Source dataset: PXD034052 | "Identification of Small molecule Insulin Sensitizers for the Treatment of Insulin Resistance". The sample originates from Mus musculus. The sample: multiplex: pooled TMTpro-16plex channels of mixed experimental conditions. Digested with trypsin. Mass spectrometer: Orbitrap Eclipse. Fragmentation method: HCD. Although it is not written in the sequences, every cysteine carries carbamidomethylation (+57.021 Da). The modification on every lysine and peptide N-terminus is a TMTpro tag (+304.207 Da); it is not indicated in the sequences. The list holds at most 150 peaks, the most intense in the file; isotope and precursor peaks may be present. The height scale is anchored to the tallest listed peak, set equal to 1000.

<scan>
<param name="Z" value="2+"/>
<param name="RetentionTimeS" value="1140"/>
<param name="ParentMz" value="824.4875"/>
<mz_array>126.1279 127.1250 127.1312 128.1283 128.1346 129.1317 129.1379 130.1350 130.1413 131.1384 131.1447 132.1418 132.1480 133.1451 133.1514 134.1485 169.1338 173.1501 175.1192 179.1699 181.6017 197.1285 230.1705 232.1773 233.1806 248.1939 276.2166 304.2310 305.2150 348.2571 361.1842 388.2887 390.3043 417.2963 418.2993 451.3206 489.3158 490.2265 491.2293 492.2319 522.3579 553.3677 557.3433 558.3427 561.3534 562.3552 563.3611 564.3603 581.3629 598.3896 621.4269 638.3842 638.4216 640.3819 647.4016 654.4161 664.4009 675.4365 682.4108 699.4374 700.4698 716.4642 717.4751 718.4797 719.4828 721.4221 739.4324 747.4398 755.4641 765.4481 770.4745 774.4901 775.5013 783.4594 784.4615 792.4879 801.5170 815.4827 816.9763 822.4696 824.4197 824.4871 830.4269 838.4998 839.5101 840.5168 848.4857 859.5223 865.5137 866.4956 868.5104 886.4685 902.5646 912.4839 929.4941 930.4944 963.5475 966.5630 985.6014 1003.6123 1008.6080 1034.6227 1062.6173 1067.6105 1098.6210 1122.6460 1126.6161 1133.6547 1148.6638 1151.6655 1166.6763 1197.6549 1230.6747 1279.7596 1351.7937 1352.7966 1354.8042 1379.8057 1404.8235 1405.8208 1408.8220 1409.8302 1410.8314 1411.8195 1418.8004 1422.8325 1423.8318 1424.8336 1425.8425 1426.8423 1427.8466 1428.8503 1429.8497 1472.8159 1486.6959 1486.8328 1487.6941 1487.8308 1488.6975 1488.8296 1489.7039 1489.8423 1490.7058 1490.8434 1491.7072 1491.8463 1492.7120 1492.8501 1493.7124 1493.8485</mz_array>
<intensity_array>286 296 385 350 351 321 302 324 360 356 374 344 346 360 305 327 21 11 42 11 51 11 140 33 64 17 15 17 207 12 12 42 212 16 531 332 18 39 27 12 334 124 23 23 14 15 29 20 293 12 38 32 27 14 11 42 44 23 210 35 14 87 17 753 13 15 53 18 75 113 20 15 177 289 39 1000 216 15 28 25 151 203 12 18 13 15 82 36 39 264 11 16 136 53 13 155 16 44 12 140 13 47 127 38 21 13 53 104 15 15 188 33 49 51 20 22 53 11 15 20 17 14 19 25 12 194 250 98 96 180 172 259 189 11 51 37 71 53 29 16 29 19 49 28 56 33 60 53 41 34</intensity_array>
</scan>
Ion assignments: 451.3206: y1 +K, 522.3579: y2 +A, 621.4269: y3 +V, 718.4797: y4 +P, 865.5137: y5 +M[+15.9949], 966.5630: y6 +T, 1067.6105: y7 +T, 1230.6747: y8 +Y, 418.2993: b1 +L, 581.3629: b2 +Y, 682.4108: b3 +T, 783.4594: b4 +T, 930.4944: b5 +M[+15.9949], 1126.6161: b7 +PV, 1197.6549: b8 +A, 700.4698: y4-H2O, 801.5170: y5-CH4SO, 848.4857: y5-NH3, 902.5646: y6-CH4SO, 1003.6123: y7-CH4SO, 1166.6763: y8-CH4SO, 664.4009: b3-H2O, 765.4481: b4-H2O, 866.4956: b5-CH4SO, 912.4839: b5-H2O, 963.5475: b6-CH4SO, 1062.6173: b7-CH4SO, 1133.6547: b8-CH4SO, 390.3043: a1, 553.3677: a2, 654.4161: a3, 755.4641: a4, 1098.6210: a7, 792.4879: prec-CH4SO++, 815.4827: prec-H2O++, 824.4871: prec++, 169.1338: int. PV-CO, 197.1285: int. PV, 305.2150: cleaved tag, 126.1279: reporter ion, 127.1250: reporter ion, 127.1312: reporter ion, 128.1283: reporter ion, 128.1346: reporter ion, 129.1317: reporter ion, 129.1379: reporter ion, 130.1350: reporter ion, 130.1413: reporter ion, 131.1384: reporter ion, 131.1447: reporter ion, 132.1418: reporter ion, 132.1480: reporter ion, 133.1451: reporter ion, 133.1514: reporter ion, 134.1485: reporter ion, 719.4828: y4 13C, 784.4615: b4 13C
Peptide matches:
1. LYTTM[+15.9949]PVAK, 99%
Modified residues: oxidation on M5; Calculated monoisotopic mass: 1646.9563 Da; Bond coverage: 8 of 8; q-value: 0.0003; Protein match: Eukaryotic translation initiation factor 3 subunit L (Eif3l, Q8QZY1); Protein positions: 466-474; Taxon: Mus musculus; Measured neutral mass: 1646.960 Da